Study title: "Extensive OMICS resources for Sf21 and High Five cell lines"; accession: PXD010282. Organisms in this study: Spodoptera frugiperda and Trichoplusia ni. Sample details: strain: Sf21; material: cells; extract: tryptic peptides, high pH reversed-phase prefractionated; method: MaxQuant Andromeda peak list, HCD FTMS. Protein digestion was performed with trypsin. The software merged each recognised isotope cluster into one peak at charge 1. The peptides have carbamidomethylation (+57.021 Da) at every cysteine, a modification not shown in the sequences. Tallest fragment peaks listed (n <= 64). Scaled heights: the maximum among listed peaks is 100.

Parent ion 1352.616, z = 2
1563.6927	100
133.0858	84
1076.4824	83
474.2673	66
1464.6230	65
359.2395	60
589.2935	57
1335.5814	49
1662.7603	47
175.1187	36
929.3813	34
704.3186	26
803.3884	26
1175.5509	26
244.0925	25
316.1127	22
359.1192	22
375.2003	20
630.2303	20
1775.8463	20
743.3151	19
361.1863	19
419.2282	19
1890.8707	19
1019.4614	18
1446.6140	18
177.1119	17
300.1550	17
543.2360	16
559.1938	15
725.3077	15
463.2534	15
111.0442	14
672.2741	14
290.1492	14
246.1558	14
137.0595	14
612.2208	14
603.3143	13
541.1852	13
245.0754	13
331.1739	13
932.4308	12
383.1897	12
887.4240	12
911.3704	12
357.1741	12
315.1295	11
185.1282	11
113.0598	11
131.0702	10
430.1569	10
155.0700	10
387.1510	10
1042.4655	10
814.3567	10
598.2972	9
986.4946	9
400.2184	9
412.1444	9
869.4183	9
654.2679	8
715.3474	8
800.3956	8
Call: LADGADEAADLVVECVGSEVDDDLAR
Probability correct: 99%
Elemental formula: C110H178N30O47S | Backbone bonds with an ion: 22 of 25 | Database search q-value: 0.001 | Measured neutral mass: 2703.217 Da | Stretches of unproven order: L1-A2, A5-D6, E7-A8
Peaks accounted for: 175.1187 is y1 | 185.1282 is b2 | 244.0925 is int. ADG | 245.0754 is int. DE | 246.1558 is y2 | 300.1550 is b3 | 315.1295 is int. ADGA | 316.1127 is int. ADE | 357.1741 is b4 | 359.1192 is int. DGAD | 359.2395 is y3 | 387.1510 is int. ADEA | 474.2673 is y4 | 543.2360 is b6 | 589.2935 is y5 | 654.2679 is b7-H2O | 704.3186 is y6 | 725.3077 is b8-H2O | 743.3151 is b8 | 803.3884 is y7 | 814.3567 is b9 | 911.3704 is b10-H2O | 929.3813 is b10 | 932.4308 is y8 | 1019.4614 is y9 | 1042.4655 is b11 | 1076.4824 is y10 | 1175.5509 is y11 | 1335.5814 is y12 | 1446.6140 is y13-H2O | 1464.6230 is y13 | 1563.6927 is y14 | 1662.7603 is y15 | 1775.8463 is y16 | 1890.8707 is y17